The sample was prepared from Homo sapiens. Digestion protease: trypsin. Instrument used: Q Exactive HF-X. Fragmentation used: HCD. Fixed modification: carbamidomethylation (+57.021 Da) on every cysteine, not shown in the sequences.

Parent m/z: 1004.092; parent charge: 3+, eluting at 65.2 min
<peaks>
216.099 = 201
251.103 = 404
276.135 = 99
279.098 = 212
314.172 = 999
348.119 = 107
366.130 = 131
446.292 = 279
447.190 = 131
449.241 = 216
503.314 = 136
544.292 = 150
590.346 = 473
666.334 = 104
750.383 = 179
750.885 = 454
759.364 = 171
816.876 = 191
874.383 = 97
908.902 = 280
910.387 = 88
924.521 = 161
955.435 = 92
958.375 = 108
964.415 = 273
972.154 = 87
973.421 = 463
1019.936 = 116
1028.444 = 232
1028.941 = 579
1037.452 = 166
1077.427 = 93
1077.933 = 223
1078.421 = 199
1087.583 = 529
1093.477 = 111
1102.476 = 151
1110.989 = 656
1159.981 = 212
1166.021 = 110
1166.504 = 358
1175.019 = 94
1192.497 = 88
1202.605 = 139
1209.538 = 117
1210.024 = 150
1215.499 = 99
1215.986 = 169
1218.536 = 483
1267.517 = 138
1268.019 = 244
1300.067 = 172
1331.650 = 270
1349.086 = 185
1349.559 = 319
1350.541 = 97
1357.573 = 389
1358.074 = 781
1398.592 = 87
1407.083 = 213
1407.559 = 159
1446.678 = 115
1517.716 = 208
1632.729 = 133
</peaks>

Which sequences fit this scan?
  VVDYSQFQES(ph)DDADEDYGR(+6)DSGPPTK(+4) (firm, 99%)

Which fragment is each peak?
216.099 = internal SQ | 251.103 = internal YS | 276.135 = internal QF | 279.098 = internal DY | 314.172 = b3 | 348.119 = internal DYS-H2O | 366.130 = internal DYS | 446.292 = y4 | 503.314 = y5 | 544.292 = y10^2 | 590.346 = y6 | 666.334 = y12^2 | 759.364 = y14^2 | 816.876 = y15^2 | 874.383 = y16^2 | 908.902 = y17-H3PO4^2 | 924.521 = y9 | 973.421 = y18-H3PO4^2 | 1037.452 = y19-H3PO4^2 | 1077.427 = y19-H2O^2 | 1077.933 = y19-NH3^2 | 1087.583 = y10 | 1110.989 = y20-H3PO4^2 | 1159.981 = y20^2 | 1175.019 = y21-H3PO4^2 | 1202.605 = y11 | 1215.499 = y21-NH3^2 | 1218.536 = y22-H3PO4^2 | 1267.517 = y22^2 | 1268.019 = y22^2 M+1 | 1300.067 = y23-H3PO4^2 | 1331.650 = y12 | 1357.573 = y24-H3PO4^2 | 1358.074 = y24-H3PO4^2 M+1 | 1446.678 = y13 | 1517.716 = y14 | 1632.729 = y15

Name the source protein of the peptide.
Nuclear ubiquitous casein and cyclin-dependent kinase substrate 1 (NUCKS1, Q9H1E3), residues 10 to 35.

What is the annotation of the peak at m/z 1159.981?
At m/z 1159.981 the ion is y20^2, which denotes the last 20 residues (FQESDDADEDYGRDSGPPTK), charge 2+.